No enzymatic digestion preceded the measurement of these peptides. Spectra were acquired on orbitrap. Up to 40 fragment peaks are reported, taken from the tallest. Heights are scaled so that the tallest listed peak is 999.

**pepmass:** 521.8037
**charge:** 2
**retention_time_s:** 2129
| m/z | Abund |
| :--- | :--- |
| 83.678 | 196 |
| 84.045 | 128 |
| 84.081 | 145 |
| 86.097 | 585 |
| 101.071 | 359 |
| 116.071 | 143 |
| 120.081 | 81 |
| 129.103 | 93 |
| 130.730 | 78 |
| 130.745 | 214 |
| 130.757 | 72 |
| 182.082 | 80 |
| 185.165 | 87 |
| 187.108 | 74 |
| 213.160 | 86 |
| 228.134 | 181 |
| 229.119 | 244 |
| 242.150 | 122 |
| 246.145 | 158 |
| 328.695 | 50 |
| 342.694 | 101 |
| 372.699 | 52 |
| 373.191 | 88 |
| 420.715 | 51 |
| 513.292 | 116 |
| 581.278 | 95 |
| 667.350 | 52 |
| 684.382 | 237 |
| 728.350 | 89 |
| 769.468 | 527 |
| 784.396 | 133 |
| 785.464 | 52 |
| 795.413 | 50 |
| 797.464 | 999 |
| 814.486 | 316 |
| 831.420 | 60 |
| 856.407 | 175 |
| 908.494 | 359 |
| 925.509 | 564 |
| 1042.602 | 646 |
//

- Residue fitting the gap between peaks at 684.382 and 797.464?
  Observed difference: 113.082. Matching residue: leucine or isoleucine (L/I). Residue mass: 113.084.

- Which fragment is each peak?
  246.145 y2 +QV | 785.464 y7 | 684.382 b6 | 342.694 b6(2+) | 797.464 b7 +L | 228.134 y2-H2O | 229.119 y2-NH3 | 667.350 b6-NH3 | 908.494 b8-NH3 | 769.468 a7 | 513.292 precursor-NH3(2+) | 1042.602 precursor | 242.150 internal LQ | 84.045 imm E-H2O | 84.081 imm K-NH3 | 86.097 imm L/I | 101.071 imm Q

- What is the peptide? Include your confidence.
  #1 KERQAALQV - 0.99

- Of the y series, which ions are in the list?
  y2 and y7.

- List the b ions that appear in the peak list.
  b6 and b7.